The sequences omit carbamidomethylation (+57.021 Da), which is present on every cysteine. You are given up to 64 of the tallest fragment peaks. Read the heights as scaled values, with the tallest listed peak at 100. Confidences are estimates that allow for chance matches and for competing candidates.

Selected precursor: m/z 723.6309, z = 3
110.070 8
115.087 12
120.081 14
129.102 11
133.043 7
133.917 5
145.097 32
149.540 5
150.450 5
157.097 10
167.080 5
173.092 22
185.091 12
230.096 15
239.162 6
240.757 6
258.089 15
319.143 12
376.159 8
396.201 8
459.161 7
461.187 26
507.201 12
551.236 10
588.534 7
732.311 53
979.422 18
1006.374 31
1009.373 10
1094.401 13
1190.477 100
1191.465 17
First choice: TANKCFPCPSGGCPQMGHY
Certainty: fairly high
Theoretical neutral mass: 2167.8696 Da
Error: +0.6 ppm
Explained peaks: 319.143 y2, 376.159 y3, 507.201 y4, 732.311 y6, 1006.374 y9, 1190.477 y11, 173.092 b2, 979.422 b8, 145.097 a2, 157.097 internal PS-CO, 167.080 internal PS-H2O, 185.091 internal PS, 230.096 internal PC-CO, 258.089 internal PC, 459.161 internal PSGGC, 551.236 internal PQMGH, 110.070 imm H, 120.081 imm F, 133.043 imm C(cam)

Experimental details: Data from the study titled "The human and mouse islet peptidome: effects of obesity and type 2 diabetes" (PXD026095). Species in the dataset: Homo sapiens and Mus musculus. There was no protease digestion in this experiment. The measurements were made on Q Exactive.